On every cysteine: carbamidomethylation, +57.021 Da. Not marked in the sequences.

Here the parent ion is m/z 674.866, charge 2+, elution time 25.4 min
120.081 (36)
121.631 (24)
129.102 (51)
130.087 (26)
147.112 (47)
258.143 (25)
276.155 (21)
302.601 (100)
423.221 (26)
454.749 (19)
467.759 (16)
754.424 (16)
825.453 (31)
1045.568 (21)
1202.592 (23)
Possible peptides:
  VNRDVAVATFEK (90%)
Modified residues: none
Protein match: Leukotriene A(4) hydrolase (ASPBRDRAFT_200201, A0A1L9U763)
Taxon: Aspergillus brasiliensis
Measured neutral mass: 1347.717 Da
Annotation: immonium F = 120.08, y1-H2O = 129.10, y1-NH3 = 130.09, y1 = 147.11, y2-H2O = 258.14, y2 = 276.16, y3 = 423.22, b9-H2O 2+ = 454.75, b7 = 754.42, b8 = 825.45, b11 = 1202.59

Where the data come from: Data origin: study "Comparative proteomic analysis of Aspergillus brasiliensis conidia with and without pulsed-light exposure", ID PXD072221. The biological material was derived from Aspergillus brasiliensis CBS 101740. Digestion: trypsin. Instrument for these spectra: Q Exactive HF.